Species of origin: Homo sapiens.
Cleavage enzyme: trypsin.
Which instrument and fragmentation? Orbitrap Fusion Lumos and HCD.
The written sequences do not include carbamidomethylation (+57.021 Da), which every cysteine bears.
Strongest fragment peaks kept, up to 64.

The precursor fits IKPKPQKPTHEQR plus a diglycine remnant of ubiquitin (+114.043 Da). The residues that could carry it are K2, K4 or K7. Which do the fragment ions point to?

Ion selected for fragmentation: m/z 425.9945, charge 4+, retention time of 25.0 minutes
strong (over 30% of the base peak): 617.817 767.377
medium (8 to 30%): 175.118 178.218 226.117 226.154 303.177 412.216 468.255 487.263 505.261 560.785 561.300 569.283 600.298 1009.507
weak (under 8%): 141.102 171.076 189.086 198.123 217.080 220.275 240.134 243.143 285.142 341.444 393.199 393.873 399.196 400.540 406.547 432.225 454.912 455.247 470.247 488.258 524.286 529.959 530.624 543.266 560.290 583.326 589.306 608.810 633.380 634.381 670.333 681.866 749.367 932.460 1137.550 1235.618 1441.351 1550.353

site: K7 | peptide: IKPKPQK(gg)PTHEQR. Ion(s) y9+++ at 412.216, y9++ at 617.817 and y7+ at 1009.507: match for K7, no match for K4. y9+++ at 412.216, y9++ at 617.817 and y7+ at 1009.507: consistent with K7, not with K2.

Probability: 0.99
Identified fragments:
y1+: 175.118
int(PQ-CO): 198.123
int(PQ): 226.117
int(KP): 226.154
y4++: 285.142
y2+: 303.177
y9+++: 412.216
y3+: 432.225
y10+++: 454.912
y10+++ 13C: 455.247
int(PQK(gg)): 468.255
y11+++: 487.263
y7++: 505.261
y12+++: 529.959
y8-H2O++: 560.290
y8-NH3++: 560.785
y4+: 569.283
y9-H2O++: 608.810
y9++: 617.817
y5+: 670.333
y10++: 681.866
y6-H2O+: 749.367
y6+: 767.377
y7+: 1009.507